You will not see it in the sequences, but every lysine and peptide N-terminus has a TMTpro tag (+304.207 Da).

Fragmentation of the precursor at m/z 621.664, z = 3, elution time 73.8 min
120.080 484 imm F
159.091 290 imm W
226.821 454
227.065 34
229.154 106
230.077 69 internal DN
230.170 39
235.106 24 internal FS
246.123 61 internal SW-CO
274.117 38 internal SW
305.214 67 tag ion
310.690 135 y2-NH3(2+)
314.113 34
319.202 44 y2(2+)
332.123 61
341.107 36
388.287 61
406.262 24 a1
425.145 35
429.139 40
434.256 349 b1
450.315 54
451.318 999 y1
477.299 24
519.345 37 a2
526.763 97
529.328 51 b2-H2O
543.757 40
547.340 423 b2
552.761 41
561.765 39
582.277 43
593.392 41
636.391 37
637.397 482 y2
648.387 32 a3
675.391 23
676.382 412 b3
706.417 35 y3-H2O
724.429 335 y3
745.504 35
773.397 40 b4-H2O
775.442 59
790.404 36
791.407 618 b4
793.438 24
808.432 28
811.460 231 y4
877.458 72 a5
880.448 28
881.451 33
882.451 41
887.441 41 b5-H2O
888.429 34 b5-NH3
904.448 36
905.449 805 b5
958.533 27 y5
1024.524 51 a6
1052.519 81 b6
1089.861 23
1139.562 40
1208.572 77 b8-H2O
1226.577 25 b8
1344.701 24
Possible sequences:
1. ELEDNFSSWK (very strong)
PTMs: only the fixed ones | Monoisotopic mass: 1861.9707 Da | Bonds covered: 9 of 9 | Source protein: Antitoxin (Bd1708, Q6MMC8) | Position in protein: 11-20 | Taxon: Bdellovibrio bacteriovorus | Observed mass: 1861.970 Da | Residues the ladder does not order: none

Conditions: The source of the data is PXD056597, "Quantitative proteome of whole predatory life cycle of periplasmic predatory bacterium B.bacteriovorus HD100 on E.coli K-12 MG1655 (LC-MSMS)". The analysed material came from Bdellovibrio bacteriovorus HD100. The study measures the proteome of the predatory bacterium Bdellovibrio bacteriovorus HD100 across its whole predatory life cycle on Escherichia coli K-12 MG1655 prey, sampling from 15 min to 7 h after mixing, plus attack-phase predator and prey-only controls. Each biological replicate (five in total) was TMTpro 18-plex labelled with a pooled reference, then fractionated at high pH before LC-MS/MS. Recorded for this sample: strain: HD100 and K-12 MG1655; material: cell pellet; genotype: wild type; medium: Ca/HEPES buffer. The peptides result from digestion with trypsin. Measurements were performed with Orbitrap Fusion Lumos as the instrument.